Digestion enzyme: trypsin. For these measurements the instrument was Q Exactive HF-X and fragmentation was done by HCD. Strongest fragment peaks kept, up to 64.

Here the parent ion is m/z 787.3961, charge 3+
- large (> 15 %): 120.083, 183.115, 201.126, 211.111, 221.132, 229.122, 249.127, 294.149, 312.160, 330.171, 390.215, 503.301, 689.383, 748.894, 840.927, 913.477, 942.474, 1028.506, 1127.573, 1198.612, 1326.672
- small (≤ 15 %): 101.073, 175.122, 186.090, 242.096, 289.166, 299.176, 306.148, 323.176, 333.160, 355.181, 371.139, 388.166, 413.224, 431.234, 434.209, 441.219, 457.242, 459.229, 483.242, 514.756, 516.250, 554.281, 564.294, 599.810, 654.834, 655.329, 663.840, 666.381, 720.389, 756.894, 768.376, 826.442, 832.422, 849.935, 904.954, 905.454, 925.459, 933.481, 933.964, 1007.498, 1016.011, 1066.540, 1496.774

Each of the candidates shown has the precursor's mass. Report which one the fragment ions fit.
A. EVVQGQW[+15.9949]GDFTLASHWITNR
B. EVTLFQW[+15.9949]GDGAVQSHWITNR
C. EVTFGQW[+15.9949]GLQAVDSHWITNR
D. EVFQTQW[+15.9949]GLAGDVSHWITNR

Chosen: C (EVTFGQW[+15.9949]GLQAVDSHWITNR).

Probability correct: 90%
Annotated peaks:
* 101.073 = imm Q
* 120.083 = imm F
* 175.122 = y1+
* 186.090 = GQ internal
* 201.126 = a2+
* 211.111 = b2-H2O+
* 221.132 = TF-CO internal
* 229.122 = b2+
* 249.127 = TF internal
* 289.166 = y2+
* 299.176 = GLQ internal
* 306.148 = TFG internal
* 312.160 = b3-H2O+
* 330.171 = b3+
* 333.160 = FGQ internal
* 388.166 = GQW[+15.9949] internal
* 390.215 = y3+
* 434.209 = TFGQ internal
* 457.242 = y7++
* 459.229 = b4-H2O+
* 503.301 = y4+
* 514.756 = y8++
* 516.250 = b5-H2O+
* 564.294 = y9++
* 599.810 = y10++
* 654.834 = y11-H2O++
* 655.329 = y11-NH3++
* 663.840 = y11++
* 689.383 = y5+
* 720.389 = y12++
* 748.894 = y13++
* 826.442 = y6+
* 840.927 = y14-H2O++
* 849.935 = y14++
* 904.954 = y15-H2O++
* 905.454 = y15-NH3++
* 913.477 = y7+
* 933.964 = y16-NH3++
* 942.474 = y16++
* 1007.498 = y17-NH3++
* 1016.011 = y17++
* 1028.506 = y8+
* 1066.540 = y18++
* 1127.573 = y9+
* 1198.612 = y10+
* 1326.672 = y11+
* 1496.774 = y13+